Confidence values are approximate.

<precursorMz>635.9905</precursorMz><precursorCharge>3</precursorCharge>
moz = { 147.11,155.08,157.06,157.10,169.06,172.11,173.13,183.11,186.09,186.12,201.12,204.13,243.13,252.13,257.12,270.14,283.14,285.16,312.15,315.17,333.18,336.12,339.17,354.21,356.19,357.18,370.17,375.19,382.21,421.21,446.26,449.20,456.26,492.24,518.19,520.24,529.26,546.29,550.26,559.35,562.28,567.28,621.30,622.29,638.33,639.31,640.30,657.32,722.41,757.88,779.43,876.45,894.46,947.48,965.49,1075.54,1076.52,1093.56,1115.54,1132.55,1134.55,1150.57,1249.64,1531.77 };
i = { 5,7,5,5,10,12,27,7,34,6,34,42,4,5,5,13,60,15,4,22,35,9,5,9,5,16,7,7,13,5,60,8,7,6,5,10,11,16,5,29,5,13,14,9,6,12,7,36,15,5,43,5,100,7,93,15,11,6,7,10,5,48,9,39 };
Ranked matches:
1. ISSSPGQVGQAN[Deamidated]GYILEGK [99%]
Precursor error: +0.9 ppm
Bonds covered: 15 of 18
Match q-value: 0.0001
Species: Caenorhabditis elegans
Order taken from the database: I1-S2, P5-G6
Labelled peaks: y1 at 147.11 | int PG at 155.08 | int VG at 157.10 | a2 at 173.13 | b2-H2O at 183.11 | int GQ at 186.09 | y2-H2O at 186.12 | b2 at 201.12 | y2 at 204.13 | int LE at 243.13 | int GQA at 257.12 | b3-H2O at 270.14 | int PGQ at 283.14 | int GQV at 285.16 | y3-H2O at 315.17 | y3 at 333.18 | int N[Deamidated]GY at 336.12 | b4-H2O at 357.18 | int SPGQ at 370.17 | b4 at 375.19 | int PGQV at 382.21 | y4 at 446.26 | int N[Deamidated]GYI at 449.20 | b6 at 529.26 | y5 at 559.35 | int PGQVGQ at 567.28 | b7-H2O at 639.31 | b7 at 657.32 | y6 at 722.41 | y15-NH3++ at 757.88 | y7 at 779.43 | y8-H2O at 876.45 | y8 at 894.46 | y9-H2O at 947.48 | y9 at 965.49 | y10-H2O at 1075.54 | y10-NH3 at 1076.52 | y10 at 1093.56 | y11 at 1150.57 | y12 at 1249.64 | y15 at 1531.77

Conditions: The sample was sourced from Caenorhabditis elegans. Experimental condition: material: whole worm lysate, RNA bait pulldown; time: gravid adult; medium: NGM plates with E. coli HB101. Digestion enzyme: trypsin. Instrument = Q Exactive. Processing: isotope clusters collapsed and converted to charge 1; other peaks left as measured.